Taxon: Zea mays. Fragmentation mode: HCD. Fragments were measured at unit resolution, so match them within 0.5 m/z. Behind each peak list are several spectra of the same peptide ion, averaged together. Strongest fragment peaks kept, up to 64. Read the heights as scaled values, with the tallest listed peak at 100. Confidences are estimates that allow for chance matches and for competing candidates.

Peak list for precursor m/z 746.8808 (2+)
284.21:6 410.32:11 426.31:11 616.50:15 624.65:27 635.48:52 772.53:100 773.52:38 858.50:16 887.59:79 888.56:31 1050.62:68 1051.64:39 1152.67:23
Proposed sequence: LNNTYDHLLFSR
Assignment confidence: 90%
PTMs: none
Molecular formula: C67H101N19O20
Calculated monoisotopic mass: 1491.7470 Da
Bonds covered: 5 of 11
Organism: Zea mays
Residues the ladder does not order: L1-T4, L8-F10, S11-R12
Marked peaks: {"b4-NH3": 426.31, "b10²⁺": 616.50, "y10-H2O²⁺": 624.65, "y5": 635.48, "y6": 772.53, "y6+i": 773.52, "b7": 858.50, "y7": 887.59, "y7+i": 888.56, "y8": 1050.62, "y8+i": 1051.64}